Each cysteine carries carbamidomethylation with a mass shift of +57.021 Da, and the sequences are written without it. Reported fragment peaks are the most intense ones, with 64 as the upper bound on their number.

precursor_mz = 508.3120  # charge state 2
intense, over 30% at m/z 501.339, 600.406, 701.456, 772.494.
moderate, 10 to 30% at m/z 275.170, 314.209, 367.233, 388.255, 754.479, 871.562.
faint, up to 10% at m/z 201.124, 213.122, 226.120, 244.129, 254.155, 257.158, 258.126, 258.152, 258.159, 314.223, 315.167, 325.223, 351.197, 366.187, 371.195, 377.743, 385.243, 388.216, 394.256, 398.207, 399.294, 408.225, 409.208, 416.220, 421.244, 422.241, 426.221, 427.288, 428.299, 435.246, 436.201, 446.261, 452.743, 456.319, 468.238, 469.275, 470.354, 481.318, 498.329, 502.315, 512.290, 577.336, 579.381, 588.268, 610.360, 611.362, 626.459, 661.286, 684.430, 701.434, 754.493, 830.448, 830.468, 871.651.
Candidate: GSVATVLIQK
Confidence: almost certain, 99%
Modifications: none; Calculated monoisotopic mass: 1014.6073 Da; Precursor error: +2.1 ppm; Bond coverage: 7 of 9; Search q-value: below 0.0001; Source protein: Translation initiation factor IF-2 (infB, Q57AA0); Position in protein: 647-656; Species: Brucella abortus; Measured neutral mass: 1014.609 Da; Order not shown by the fragments: G1-S2, Q9-K10
Fragment matches: 201.12 int(TV); 226.12 b3-18; 244.13 b3; 275.17 y2; 314.21 int(TVL); 315.17 b4; 377.74 y7-18^2; 385.24 int(ATVL); 388.22 a5; 388.26 y3; 398.21 b5-18; 416.22 b5; 427.29 int(TVLI); 501.34 y4; 600.41 y5; 610.36 b7-18; 684.43 y6-17; 701.46 y6; 754.48 y7-18; 772.49 y7; 871.56 y8

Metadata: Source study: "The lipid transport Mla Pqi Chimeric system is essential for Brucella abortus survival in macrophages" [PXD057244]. The sample was obtained from Brucella abortus. Recorded for this sample: material: cell lysate; extract: Strep-tag affinity pull-down of MpcA (MagStrep XT beads). The protein sample was treated with trypsin for digestion. Note that the instrument was timsTOF Pro.